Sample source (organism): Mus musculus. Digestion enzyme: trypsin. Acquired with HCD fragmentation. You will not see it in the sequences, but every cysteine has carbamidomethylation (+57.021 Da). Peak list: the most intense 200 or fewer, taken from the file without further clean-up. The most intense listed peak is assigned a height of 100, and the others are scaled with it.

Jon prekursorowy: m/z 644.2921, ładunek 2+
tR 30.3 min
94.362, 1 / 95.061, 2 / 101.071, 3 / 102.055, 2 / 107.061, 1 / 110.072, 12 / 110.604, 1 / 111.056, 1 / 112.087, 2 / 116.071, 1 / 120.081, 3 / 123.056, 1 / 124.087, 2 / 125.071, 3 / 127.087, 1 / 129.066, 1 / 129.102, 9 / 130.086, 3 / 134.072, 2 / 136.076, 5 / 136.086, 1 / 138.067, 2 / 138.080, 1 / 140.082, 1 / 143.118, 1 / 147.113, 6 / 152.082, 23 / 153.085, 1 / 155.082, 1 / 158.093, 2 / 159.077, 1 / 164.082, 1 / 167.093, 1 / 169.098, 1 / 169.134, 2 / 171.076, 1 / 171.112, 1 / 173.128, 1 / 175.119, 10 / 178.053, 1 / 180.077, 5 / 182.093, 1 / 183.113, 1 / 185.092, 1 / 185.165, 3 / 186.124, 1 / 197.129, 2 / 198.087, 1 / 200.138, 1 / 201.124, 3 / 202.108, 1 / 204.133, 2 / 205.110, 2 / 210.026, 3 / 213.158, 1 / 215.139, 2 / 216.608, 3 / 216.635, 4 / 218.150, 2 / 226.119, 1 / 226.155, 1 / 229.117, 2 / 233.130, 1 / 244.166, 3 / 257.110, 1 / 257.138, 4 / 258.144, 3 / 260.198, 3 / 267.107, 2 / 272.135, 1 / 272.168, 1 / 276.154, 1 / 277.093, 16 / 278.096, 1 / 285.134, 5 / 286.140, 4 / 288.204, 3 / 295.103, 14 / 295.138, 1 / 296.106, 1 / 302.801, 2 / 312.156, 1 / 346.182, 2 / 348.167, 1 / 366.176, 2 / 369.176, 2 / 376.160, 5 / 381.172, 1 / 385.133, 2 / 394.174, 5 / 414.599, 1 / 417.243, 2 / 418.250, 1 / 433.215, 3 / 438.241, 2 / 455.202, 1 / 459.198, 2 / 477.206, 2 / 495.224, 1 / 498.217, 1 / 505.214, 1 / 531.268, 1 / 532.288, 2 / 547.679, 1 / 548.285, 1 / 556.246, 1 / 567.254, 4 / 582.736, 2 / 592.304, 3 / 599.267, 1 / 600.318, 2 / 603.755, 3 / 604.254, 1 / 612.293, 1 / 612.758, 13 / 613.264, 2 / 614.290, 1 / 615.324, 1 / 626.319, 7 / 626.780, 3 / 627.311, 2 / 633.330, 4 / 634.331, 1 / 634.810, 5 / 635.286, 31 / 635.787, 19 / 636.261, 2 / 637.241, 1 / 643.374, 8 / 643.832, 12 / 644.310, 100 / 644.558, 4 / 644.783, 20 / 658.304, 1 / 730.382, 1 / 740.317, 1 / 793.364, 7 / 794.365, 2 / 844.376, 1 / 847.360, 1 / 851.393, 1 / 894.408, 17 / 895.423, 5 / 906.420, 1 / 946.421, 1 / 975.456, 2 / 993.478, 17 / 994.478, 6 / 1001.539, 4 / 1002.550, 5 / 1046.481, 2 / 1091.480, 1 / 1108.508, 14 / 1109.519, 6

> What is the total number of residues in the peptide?
It contains 12 residues.

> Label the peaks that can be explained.
  175.119 y1 +R
  346.182 y4 +GGG
  433.215 y5 +S
  532.288 y6 +V
  633.330 y7 +T
  793.364 y8 +C
  894.408 y9 +T
  993.478 y10 +V
  1108.508 y11 +D
  180.077 b1 +(ac)-H
  295.103 b2 +D
  394.174 b3 +V
  495.224 b4 +T
  158.093 y1-NH3
  272.135 y3-NH3
  615.324 y7-H2O
  975.456 y10-H2O
  1091.480 y11-NH3
  277.093 b2-H2O
  376.160 b3-H2O
  477.206 b4-H2O
  637.241 b5-H2O
  152.082 a1
  267.107 a2
  366.176 a3
  635.286 precursor-H2O++
  173.128 int. VT-CO
  183.113 int. VT-H2O
  201.124 int. VT
  110.072 imm H
  112.087 imm R-NH3
  153.085 a1 13C
  278.096 b2-H2O 13C
  296.106 b2 13C
  634.331 y7 13C
  635.787 precursor-H2O++ 13C
  794.365 y8 13C
  994.478 y10 13C
  1109.519 y11 13C

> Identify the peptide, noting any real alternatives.
1) (ac)-HDVTCTVSGGGR: strong, 90%